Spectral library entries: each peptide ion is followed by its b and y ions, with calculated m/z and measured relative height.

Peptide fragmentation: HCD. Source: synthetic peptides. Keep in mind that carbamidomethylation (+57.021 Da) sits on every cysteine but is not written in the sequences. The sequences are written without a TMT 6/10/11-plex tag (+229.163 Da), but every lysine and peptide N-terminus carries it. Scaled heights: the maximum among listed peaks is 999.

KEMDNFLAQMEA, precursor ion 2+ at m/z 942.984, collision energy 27
219.10 10 y2+
350.14 70 y3+
478.20 50 y4+
549.23 30 y5+
587.43 20 b1+
612.33 160 b6++
668.87 350 b7++
704.39 430 b8++
716.47 20 b2+
768.42 999 b9++
833.94 310 b10++
847.51 50 b3+
898.46 470 b11++
962.54 80 b4+
1076.58 20 b5+
1223.65 50 b6+
1336.73 80 b7+
1407.77 80 b8+
1535.83 20 b9+

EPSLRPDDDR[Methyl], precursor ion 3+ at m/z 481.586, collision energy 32
189.13 569 y1+
304.16 999 y2+
316.14 130 y5++
359.21 400 b1+
406.75 260 b5++
419.19 180 y3+
450.73 20 y7++
455.27 20 b6++
456.27 30 b2+
512.78 240 b7++
534.22 30 y4+
542.77 380 y9++
570.30 849 b8++
627.81 270 b9++
631.27 380 y5+
656.38 70 b4+

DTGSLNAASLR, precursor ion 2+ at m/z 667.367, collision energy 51
175.12 849 y1+
288.20 90 y2+
345.20 470 b1+
375.24 60 y3+
446.24 150 b2+
503.27 330 b3+
517.31 50 y5+
590.30 999 b4+
631.35 40 y6+
703.38 360 b5+
744.44 10 y7+
817.43 360 b6+
831.47 20 y8+
888.49 70 y9+
959.50 10 b8+
989.54 40 y10+

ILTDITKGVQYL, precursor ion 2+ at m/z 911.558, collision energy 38
132.10 30 y1+
295.17 30 y2+
343.25 999 b1+
423.22 20 y3+
456.34 440 b2+
557.39 160 b3+
622.40 270 b7++
650.92 519 b8++
672.41 839 b4+
700.45 539 b9++
764.48 739 b10++
785.50 220 b5+
846.01 170 b11++
886.54 130 b6+
936.57 150 y6+
1037.62 150 y7+
1150.70 150 y8+
1265.73 70 y9+
1300.82 30 b8+
1366.78 120 y10+
1399.89 20 b9+
1479.86 130 y11+

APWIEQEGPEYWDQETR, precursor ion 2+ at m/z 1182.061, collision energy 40
175.12 260 y1+
276.17 519 y2+
301.21 999 b1+
398.26 180 b2+
405.21 50 y3+
533.27 719 y4+
584.34 290 b3+
648.29 70 y5+
697.42 120 b4+
826.47 90 b5+
834.37 40 y6+
954.52 40 b6+
997.44 100 y7+
1083.57 30 b7+
1140.59 20 b8+
1223.53 40 y9+
1280.55 90 y10+
1409.60 20 y11+

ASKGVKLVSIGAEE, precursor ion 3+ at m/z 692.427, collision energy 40
148.06 741 y1+
277.10 226 y2+
301.21 354 b1+
348.14 64 y3+
373.25 161 b3++
388.24 161 b2+
401.76 129 b4++
405.16 97 y4+
451.30 193 b5++
518.25 64 y5+
605.28 32 y6+
629.93 838 b6++
686.47 934 b7++
736.00 838 b8++
745.50 129 b3+
779.52 999 b9++
802.52 97 b4+
836.06 193 b10++
864.57 676 b11++
888.04 129 y13++
900.09 161 b12++
901.59 97 b5+
964.61 64 b13++
1174.69 32 y9+

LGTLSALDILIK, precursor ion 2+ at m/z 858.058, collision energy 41
343.25 340 b1+
376.28 779 y1+
400.28 240 b2+
489.36 420 y2+
501.32 470 b3+
602.44 330 y3+
614.41 290 b4+
701.44 390 b5+
715.53 320 y4+
772.48 350 b6+
830.55 130 y5+
885.56 170 b7+
943.64 80 y6+
1000.59 999 b8+
1014.68 50 y7+
1101.71 80 y8+
1113.67 250 b9+
1214.79 30 y9+
1226.76 140 b10+
1315.84 10 y10+
1339.84 40 b11+
1372.86 40 y11+

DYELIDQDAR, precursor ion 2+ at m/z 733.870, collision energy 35
175.12 170 y1+
246.16 999 y2+
345.20 220 b1+
361.18 20 y3+
489.24 290 y4+
508.26 80 b2+
604.27 40 y5+
637.30 310 b3+
717.35 30 y6+
750.39 300 b4+
830.44 60 y7+
863.47 110 b5+
959.48 30 y8+
978.50 220 b6+
1106.56 20 b7+
1122.54 100 y9+
1221.58 120 b8+

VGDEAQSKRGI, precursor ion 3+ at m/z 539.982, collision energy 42
132.10 40 y1+
189.12 60 y2+
329.24 260 b1+
345.22 70 y3+
351.74 30 y4++
386.26 120 b2+
395.26 40 y5++
459.29 30 y6++
494.81 370 y7++
501.29 999 b3+
559.33 500 y8++
616.84 40 y9++
630.33 579 b4+
637.36 90 b8++
645.35 270 y10++
701.37 200 b5+
789.51 30 y5+
829.43 60 b6+
916.46 20 b7+
988.61 20 y7+
1232.68 20 y9+
1289.70 60 y10+

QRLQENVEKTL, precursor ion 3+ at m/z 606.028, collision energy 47
132.10 106 y1+
233.15 151 y2+
257.67 424 b2++
314.21 61 b3++
358.23 575 b1+
378.24 197 b4++
442.76 439 b5++
499.78 999 b6++
514.33 182 b2+
549.32 197 b7++
590.41 469 y3+
613.84 333 b8++
627.41 288 b3+
719.45 394 y4+
755.47 91 b4+
818.52 121 y5+
884.52 182 b5+
932.56 61 y6+
998.56 303 b6+
1061.60 45 y7+
1097.63 45 b7+
1226.67 182 b8+
1302.75 30 y9+

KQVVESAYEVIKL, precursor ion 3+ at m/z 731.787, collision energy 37
294.22 90 b1++
358.25 380 b2++
407.78 729 b3++
457.32 490 b4++
489.36 759 y2+
521.84 939 b5++
565.35 999 b6++
600.87 989 b7++
602.44 679 y3+
682.40 440 b8++
701.51 410 y4+
715.49 60 b2+
746.92 939 b9++
796.46 280 b10++
814.56 80 b3+
830.55 340 y5+
853.00 30 b11++
913.62 70 b4+
993.62 210 y6+
1042.67 90 b5+
1064.66 90 y7+
1129.70 70 b6+
1151.69 110 y8+
1200.74 90 b7+
1280.73 90 y9+
1363.80 20 b8+
1379.80 40 y10+
1492.84 40 b9+
1591.91 30 b10+

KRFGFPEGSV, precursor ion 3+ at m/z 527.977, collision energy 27
118.09 433 y1+
205.12 483 y2+
262.14 67 y3+
372.27 33 b2++
445.80 17 b3++
474.31 50 b4++
488.24 117 y5+
547.85 366 b5++
660.90 766 b7++
689.41 882 b8++
732.92 999 b9++

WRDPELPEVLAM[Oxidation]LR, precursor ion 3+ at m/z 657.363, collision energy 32
175.12 120 y1+
286.68 20 b2++
288.20 30 y2+
344.19 999 b3++
416.25 10 b1+
435.24 10 y3+
457.24 430 b5++
472.77 190 y8++
506.28 60 y4+
513.78 300 b6++
529.31 30 y9++
562.31 60 b7++
619.36 110 y5+
626.83 220 b8++
676.36 180 b9++
687.38 50 b3+
718.43 110 y6+
732.91 140 b10++
768.42 160 b11++
841.94 80 b12++
847.47 70 y7+
913.47 100 b5+
944.52 210 y8+
1026.56 120 b6+
1057.61 60 y9+
1252.65 20 b8+
1283.70 140 y11+